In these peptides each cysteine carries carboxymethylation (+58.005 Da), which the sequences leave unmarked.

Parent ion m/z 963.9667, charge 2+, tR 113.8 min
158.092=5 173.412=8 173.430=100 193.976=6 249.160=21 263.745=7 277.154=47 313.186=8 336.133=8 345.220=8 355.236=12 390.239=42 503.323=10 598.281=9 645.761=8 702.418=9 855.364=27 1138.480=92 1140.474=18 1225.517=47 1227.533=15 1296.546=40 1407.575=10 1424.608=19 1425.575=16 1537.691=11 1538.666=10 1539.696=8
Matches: {"LYILQASPADAGEYVCR": 0.99}
Mass error: -0.2 ppm; Matched intensity: 66%; Organism: Mus musculus; Measured neutral mass: 1925.919 Da; Order taken from the database: L1-Y2, P8-D10, A11-V15, C16-R17
Peak assignments:
y1-NH3: 158.092
a2: 249.160
b2: 277.154
LQA internal: 313.186
y2: 336.133
ILQ internal: 355.236
b3: 390.239
b4: 503.323
b6: 702.418
y7: 855.364
y10: 1138.480
y11: 1225.517
y12: 1296.546
y13-NH3: 1407.575
y13: 1424.608
y14: 1537.691

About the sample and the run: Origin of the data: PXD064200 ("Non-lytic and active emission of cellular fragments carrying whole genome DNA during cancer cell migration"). Source species: Mus musculus. Proteins were digested with trypsin. Acquisition instrument: Orbitrap Fusion.